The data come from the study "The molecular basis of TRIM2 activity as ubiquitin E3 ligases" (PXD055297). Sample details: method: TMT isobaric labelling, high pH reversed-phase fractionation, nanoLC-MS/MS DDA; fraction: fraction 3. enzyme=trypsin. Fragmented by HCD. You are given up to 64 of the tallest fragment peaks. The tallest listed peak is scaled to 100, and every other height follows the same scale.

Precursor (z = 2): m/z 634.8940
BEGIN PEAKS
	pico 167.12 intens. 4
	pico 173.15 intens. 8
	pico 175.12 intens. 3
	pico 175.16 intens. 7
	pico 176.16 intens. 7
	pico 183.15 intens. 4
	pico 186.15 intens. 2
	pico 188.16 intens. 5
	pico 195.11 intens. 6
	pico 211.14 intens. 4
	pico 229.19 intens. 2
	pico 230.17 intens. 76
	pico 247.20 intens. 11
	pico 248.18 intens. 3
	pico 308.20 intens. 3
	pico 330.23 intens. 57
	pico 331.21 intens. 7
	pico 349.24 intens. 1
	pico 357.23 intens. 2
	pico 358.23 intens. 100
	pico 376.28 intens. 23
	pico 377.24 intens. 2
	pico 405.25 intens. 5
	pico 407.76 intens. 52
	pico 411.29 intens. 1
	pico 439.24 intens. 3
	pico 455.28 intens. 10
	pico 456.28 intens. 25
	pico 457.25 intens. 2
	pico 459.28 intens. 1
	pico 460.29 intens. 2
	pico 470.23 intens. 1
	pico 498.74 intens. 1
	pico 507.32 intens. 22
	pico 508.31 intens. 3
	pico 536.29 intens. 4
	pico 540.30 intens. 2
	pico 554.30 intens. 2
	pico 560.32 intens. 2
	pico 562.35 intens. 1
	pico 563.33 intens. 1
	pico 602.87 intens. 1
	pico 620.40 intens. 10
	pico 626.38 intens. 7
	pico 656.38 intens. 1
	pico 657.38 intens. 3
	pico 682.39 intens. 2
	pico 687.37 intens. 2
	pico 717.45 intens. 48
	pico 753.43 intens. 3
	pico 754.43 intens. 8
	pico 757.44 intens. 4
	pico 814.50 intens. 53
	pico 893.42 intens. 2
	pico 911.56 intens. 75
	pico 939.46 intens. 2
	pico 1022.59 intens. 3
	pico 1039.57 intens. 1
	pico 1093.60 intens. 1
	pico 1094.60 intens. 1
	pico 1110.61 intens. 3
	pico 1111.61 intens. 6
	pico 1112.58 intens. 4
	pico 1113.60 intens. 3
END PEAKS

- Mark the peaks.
  376.28 is y1 +K[+229.1629]; 507.32 is y2 +M; 620.40 is y3 +L; 717.45 is y4 +P; 814.50 is y5 +P; 407.76 is y5++; 911.56 is y6 +P; 456.28 is y6++; 358.23 is b1 +[+229.1629]-Q; 455.28 is b2 +P; 330.23 is a1; 626.38 is prec-NH3++; 167.12 is internal PP-CO; 183.15 is internal PL-CO; 195.11 is internal PP; 211.14 is internal PL; 308.20 is internal PPL; 405.25 is internal PPPL; 439.24 is internal PPLM; 536.29 is internal PPPLM; 230.17 is whole tag

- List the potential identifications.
  [+229.1629]-QPPPLMK[+229.1629] - 0.99

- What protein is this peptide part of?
  Tumor protein p53-inducible protein 11 (TP53I11, O14683, Homo sapiens), residues 5 to 11 (not unique: other genes encoding it, 1).

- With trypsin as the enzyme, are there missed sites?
  No site was missed.

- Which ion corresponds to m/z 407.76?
  You are looking at y5++ at m/z 407.76, which corresponds to the last 5 residues (PPLMK), charge 2+.

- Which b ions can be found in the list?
  b1 and b2.